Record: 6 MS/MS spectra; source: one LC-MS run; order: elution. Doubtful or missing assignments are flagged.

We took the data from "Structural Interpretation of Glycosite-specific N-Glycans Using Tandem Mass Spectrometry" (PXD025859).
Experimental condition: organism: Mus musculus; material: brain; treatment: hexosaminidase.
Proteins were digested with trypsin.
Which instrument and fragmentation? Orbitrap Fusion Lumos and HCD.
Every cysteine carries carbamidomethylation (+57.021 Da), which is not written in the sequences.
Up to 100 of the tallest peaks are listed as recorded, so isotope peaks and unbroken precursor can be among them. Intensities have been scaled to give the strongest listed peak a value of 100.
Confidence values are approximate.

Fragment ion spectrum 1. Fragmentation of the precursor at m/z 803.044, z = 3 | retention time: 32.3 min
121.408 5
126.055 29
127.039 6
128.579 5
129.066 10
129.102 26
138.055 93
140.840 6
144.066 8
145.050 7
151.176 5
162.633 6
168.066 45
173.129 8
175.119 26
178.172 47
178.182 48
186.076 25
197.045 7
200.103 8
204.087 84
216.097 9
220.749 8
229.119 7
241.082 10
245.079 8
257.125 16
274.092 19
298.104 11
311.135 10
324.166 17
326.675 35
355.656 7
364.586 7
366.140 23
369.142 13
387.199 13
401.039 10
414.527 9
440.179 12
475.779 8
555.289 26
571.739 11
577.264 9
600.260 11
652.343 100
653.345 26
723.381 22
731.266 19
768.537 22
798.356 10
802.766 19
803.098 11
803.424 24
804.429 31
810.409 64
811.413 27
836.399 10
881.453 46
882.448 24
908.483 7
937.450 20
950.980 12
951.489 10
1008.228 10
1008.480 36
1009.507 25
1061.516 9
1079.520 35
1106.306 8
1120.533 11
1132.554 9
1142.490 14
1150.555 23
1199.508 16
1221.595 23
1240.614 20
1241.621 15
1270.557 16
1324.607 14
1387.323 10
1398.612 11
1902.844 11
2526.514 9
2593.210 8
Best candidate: VSHVCSQTN[+0.9840]GAGAQQASAPPAPDR, probable
Measured neutral mass: 2406.110 Da; Residues whose order the peaks leave open: V1-H3, V4-Q7, T8-A11, P20-A21, P22-D23
Marked peaks:
175.119 → y1+
200.103 → int(AGA)
257.125 → int(GAQ)
324.166 → b3+
326.675 → y6++
387.199 → y3+
555.289 → y5+
600.260 → b12++
652.343 → y6+
653.345 → y6+ iso1
723.381 → y7+
798.356 → b7+
810.409 → y8+
811.413 → y8+ iso1
881.453 → y9+
882.448 → y9+ iso1
1009.507 → y10+
1120.533 → y11-NH3+
1142.490 → b11+
1199.508 → b12+
1270.557 → b13+
1398.612 → b14+

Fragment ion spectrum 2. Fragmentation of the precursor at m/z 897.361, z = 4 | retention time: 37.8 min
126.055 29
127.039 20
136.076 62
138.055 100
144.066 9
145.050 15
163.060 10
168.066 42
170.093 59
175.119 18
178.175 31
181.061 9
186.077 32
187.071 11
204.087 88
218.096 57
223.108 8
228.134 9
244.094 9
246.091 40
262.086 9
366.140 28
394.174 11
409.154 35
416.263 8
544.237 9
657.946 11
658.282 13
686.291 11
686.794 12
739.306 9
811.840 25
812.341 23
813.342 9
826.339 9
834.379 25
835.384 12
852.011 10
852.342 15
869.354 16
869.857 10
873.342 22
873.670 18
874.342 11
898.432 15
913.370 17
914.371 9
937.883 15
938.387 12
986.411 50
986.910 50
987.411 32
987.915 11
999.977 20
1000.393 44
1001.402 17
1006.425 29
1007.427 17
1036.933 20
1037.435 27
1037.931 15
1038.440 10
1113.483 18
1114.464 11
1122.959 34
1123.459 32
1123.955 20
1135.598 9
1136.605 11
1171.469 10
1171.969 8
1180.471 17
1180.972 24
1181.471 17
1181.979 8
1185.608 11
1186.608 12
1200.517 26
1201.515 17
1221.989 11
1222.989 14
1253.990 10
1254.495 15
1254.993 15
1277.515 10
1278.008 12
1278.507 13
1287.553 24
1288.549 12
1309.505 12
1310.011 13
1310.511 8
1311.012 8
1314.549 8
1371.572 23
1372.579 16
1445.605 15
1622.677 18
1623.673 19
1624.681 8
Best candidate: NMYSGGENVQM[+15.9949]N[+0.9840]GDTPHDGGHGGGGHGDCEELQR, secure
Measured neutral mass: 3585.415 Da; Residues whose order the peaks leave open: N1-M2, S4-Q10, G13-D14, G19-H21, G25-H26, G27-D28, C29-E31, L32-Q33
Marked peaks:
136.076 → immonium Y
175.119 → y1+
218.096 → a2+
244.094 → int(GGE)
246.091 → b2+
409.154 → b3+
416.263 → y3+
657.946 → y19+++
658.282 → y19+++ iso1
686.291 → y13++
686.794 → y13++ iso1
811.840 → y16++
812.341 → y16++ iso1
834.379 → y6+
835.384 → y6+ iso1
869.354 → y17++
869.857 → y17++ iso1
937.883 → y18++
938.387 → y18++ iso1
986.411 → y19++
986.910 → y19++ iso1
987.411 → y19++ iso2
987.915 → y19++ iso3
1006.425 → y8+
1007.427 → y8+ iso1
1036.933 → y20++
1037.435 → y20++ iso1
1037.931 → y20++ iso2
1038.440 → y20++ iso3
1122.959 → y22++
1123.459 → y22++ iso1
1123.955 → y22++ iso2
1171.469 → y23-H2O++
1171.969 → y23-H2O++ iso1
1180.471 → y23++
1180.972 → y23++ iso1
1181.471 → y23++ iso2
1181.979 → y23++ iso3
1200.517 → y10+
1201.515 → y10+ iso1
1221.989 → y24-CH4SO++
1253.990 → y24++
1254.495 → y24++ iso1
1254.993 → y24++ iso2
1278.507 → b12-CH4SO+
1309.505 → y25-NH3++
1310.011 → y25-NH3++ iso1
1310.511 → y25-NH3++ iso2
1311.012 → y25-NH3++ iso3
1314.549 → y12+
1371.572 → y13+
1372.579 → y13+ iso1
1622.677 → y16+
1623.673 → y16+ iso1
1624.681 → y16+ iso2

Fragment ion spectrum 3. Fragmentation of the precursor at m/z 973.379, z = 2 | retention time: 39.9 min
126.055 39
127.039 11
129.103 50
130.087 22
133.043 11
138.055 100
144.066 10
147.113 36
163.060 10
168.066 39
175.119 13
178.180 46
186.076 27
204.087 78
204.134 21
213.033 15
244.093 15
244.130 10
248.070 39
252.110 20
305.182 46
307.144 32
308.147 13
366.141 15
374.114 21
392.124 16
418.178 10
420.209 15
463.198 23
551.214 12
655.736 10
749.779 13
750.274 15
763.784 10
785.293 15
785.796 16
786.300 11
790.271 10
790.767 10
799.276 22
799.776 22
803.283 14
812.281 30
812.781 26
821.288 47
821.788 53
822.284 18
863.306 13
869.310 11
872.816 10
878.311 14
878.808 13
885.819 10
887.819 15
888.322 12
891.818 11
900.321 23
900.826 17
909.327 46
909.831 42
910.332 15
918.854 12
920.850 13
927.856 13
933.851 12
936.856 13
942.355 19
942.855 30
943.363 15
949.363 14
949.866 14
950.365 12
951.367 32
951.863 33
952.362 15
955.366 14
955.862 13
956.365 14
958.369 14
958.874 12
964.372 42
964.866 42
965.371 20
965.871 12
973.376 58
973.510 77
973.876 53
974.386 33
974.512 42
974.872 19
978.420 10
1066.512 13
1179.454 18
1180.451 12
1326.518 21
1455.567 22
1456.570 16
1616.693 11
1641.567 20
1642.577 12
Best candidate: unassigned
Measured neutral mass: 1944.743 Da

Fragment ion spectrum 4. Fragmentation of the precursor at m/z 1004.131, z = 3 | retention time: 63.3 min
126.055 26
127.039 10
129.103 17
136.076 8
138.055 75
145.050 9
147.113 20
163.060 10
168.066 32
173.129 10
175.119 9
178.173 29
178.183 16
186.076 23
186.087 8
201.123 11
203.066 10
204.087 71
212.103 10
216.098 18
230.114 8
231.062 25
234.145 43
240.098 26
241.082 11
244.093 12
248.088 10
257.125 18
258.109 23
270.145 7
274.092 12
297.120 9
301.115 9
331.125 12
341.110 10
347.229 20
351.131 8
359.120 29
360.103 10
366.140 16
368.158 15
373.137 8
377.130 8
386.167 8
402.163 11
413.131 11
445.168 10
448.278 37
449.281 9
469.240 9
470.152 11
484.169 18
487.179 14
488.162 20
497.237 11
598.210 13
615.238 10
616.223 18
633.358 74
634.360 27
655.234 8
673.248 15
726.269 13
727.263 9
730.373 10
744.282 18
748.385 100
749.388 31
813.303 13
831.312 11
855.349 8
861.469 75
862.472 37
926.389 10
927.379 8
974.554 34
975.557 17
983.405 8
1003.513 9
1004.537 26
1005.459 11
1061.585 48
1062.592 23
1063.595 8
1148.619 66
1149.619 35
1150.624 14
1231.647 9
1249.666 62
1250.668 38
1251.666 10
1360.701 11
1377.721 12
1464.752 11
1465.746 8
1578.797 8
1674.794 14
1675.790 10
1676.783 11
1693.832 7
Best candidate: DDQQQ[+0.9840]GASLGTSQDNSQTSSLIDGQTLSK, favoured / DDQQ[+0.9840]QGASLGTSQDNSQTSSLIDGQTLSK, outside chance
The fragments leave the site open.
Measured neutral mass: 3009.371 Da
Marked peaks, taking the likeliest candidate:
129.103 → y1-H2O+
147.113 → y1+
173.129 → int(SL-CO)
186.087 → int(GQ)
201.123 → int(SL)
203.066 → a2+
212.103 → int(QT-H2O)
216.098 → int(SQ)
230.114 → int(QT)
231.062 → b2+
234.145 → y2+
244.093 → int(DQ)
257.125 → int(QQ)
258.109 → int(QQ[+0.9840])
301.115 → int(DGQ)
331.125 → a3+
341.110 → b3-H2O+
347.229 → y3+
359.120 → b3+
386.167 → int(QQQ[+0.9840])
402.163 → int(DGQT)
445.168 → int(SQDN)
448.278 → y4+
449.281 → y4+ iso1
470.152 → b4-NH3+
487.179 → b4+
598.210 → b5-H2O+
616.223 → b5+
633.358 → y6+
634.360 → y6+ iso1
655.234 → b6-H2O+
673.248 → b6+
726.269 → b7-H2O+
730.373 → y7-H2O+
744.282 → b7+
748.385 → y7+
749.388 → y7+ iso1
813.303 → b8-H2O+
831.312 → b8+
861.469 → y8+
862.472 → y8+ iso1
926.389 → b9-H2O+
927.379 → b9-NH3+
974.554 → y9+
975.557 → y9+ iso1
983.405 → b10-H2O+
1061.585 → y10+
1062.592 → y10+ iso1
1063.595 → y10+ iso2
1148.619 → y11+
1149.619 → y11+ iso1
1150.624 → y11+ iso2
1231.647 → y12-H2O+
1249.666 → y12+
1250.668 → y12+ iso1
1251.666 → y12+ iso2
1360.701 → y13-NH3+
1377.721 → y13+
1464.752 → y14+
1465.746 → y14+ iso1
1578.797 → y15+
1693.832 → y16+

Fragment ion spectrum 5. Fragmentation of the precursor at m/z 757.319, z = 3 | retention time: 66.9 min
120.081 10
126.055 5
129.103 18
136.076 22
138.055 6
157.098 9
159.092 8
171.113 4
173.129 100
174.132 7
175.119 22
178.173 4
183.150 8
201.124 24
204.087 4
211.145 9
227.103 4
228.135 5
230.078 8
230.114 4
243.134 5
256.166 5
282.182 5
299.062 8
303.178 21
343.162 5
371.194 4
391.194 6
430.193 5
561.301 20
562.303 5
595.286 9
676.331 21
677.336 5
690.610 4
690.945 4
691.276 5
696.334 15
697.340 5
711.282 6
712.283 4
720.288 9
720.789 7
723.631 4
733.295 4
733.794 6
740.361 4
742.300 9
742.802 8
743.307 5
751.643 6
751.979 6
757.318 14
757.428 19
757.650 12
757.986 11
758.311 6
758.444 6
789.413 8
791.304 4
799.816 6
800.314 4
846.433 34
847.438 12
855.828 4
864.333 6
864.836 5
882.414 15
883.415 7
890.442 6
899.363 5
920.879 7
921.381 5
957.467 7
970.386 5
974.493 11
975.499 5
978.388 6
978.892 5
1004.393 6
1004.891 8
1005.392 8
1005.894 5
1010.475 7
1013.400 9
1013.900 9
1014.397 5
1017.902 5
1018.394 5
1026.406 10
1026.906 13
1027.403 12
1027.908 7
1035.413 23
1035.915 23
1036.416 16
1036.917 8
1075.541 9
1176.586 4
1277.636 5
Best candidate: TVNDLEDSYGQQWTYEQR with a calcium ion in place of two protons (+37.947 Da) (unlocalised), probable
Measured neutral mass: 2268.935 Da
Marked peaks:
136.076 → immonium Y
159.092 → immonium W
173.129 → a2+
174.132 → a2+ iso1
175.119 → y1+
201.124 → b2+
230.078 → int(ND)
243.134 → int(LE)
303.178 → y2+
343.162 → int(NDL)
430.193 → b4+
595.286 → y4+
690.610 → y16+++
690.945 → y16+++ iso1
691.276 → y16+++ iso2
696.334 → y5+
697.340 → y5+ iso1
723.631 → y17+++
751.643 → precursor-NH3+++
751.979 → precursor-NH3+++ iso1
757.318 → precursor+++
757.650 → precursor+++ iso1
757.986 → precursor+++ iso2
791.304 → y12-NH3++
799.816 → y12++
800.314 → y12++ iso1
855.828 → y13-NH3++
864.333 → y13++
864.836 → y13++ iso1
882.414 → y6+
883.415 → y6+ iso1
920.879 → y14++
921.381 → y14++ iso1
978.388 → y15++
978.892 → y15++ iso1
1010.475 → y7+
1026.406 → y16-H2O++
1026.906 → y16-NH3++
1027.403 → y16-NH3++ iso1
1027.908 → y16-NH3++ iso2
1035.413 → y16++
1035.915 → y16++ iso1
1036.416 → y16++ iso2
1036.917 → y16++ iso3

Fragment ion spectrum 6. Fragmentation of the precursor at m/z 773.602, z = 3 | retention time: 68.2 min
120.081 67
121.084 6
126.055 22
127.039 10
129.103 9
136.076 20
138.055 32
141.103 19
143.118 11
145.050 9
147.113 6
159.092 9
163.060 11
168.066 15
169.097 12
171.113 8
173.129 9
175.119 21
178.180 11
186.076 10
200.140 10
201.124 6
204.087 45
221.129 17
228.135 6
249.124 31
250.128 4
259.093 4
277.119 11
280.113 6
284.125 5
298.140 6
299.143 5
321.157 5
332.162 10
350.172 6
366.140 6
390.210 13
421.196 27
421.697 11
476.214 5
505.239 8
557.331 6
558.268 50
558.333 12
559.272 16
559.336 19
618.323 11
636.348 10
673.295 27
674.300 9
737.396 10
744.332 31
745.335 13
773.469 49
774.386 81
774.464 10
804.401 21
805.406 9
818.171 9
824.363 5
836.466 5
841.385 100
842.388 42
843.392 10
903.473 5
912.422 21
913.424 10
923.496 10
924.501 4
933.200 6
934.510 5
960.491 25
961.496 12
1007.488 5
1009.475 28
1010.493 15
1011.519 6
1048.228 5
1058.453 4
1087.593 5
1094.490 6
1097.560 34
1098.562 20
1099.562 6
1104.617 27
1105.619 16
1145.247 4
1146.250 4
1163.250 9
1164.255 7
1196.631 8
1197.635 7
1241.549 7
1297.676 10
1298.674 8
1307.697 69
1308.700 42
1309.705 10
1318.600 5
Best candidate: FEEEDDDDDFPAPADGYYR with an iron(III) ion in place of three protons (+52.911 Da); the site is not settled, probable
Measured neutral mass: 2317.784 Da
Marked peaks:
120.081 → immonium F
121.084 → immonium F iso1
136.076 → immonium Y
175.119 → y1+
249.124 → a2+
250.128 → a2+ iso1
277.119 → b2+
284.125 → int(PAD)
321.157 → y2-NH3+
421.196 → y7++
421.697 → y7++ iso1
505.239 → y9++
558.268 → y4+
559.272 → y4+ iso1
673.295 → y5+
674.300 → y5+ iso1
744.332 → y6+
745.335 → y6+ iso1
818.171 → b6+
824.363 → y7-NH3+
841.385 → y7+
842.388 → y7+ iso1
843.392 → y7+ iso2
912.422 → y8+
913.424 → y8+ iso1
933.200 → b7+
1009.475 → y9+
1048.228 → b8+
1145.247 → b9-H2O+
1146.250 → b9-H2O+ iso1
1163.250 → b9+
1164.255 → b9+ iso1